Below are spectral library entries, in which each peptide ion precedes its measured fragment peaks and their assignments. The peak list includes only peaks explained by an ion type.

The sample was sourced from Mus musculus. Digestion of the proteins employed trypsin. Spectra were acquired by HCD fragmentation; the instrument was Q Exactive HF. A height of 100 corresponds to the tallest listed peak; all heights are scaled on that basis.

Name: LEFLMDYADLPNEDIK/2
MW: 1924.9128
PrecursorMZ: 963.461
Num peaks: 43
120.081 32 F immonium
129.102 7 y1-H2O
130.086 7 y1-NH3
136.075 7 Y immonium
147.112 10 y1
201.123 4 internal-DL-CO
212.103 6 internal-PN
215.138 30 a2
217.137 5 internal-LM-CO
229.117 4 internal-DL
233.164 20 internal-FL-CO
243.133 100 b2
244.092 3 internal-NE
245.131 5 internal-LM
249.123 5 internal-EF-CO
260.196 10 y2
261.159 22 internal-FL
277.118 9 internal-EF
341.145 11 internal-PNE
350.134 5 internal-DYA
360.155 8 internal-LMD
372.190 7 b3-H2O
375.223 9 y3
390.201 60 b3
410.136 3 internal-MDY
456.171 40 internal-PNED
465.160 6 internal-DYAD
475.292 7 a4
503.291 7 b4
504.269 6 y4
507.227 8 internal-FLMD
521.239 5 internal-EFLM
569.254 18 internal-PNEDI
697.343 5 y6-H2O
698.339 8 y6-NH3
715.360 81 y6
828.443 35 y7
943.467 18 y8
1014.506 23 y9
1177.568 20 y10
1292.595 23 y11
1423.635 17 y12
1536.713 5 y13
Assignment confidence: 99%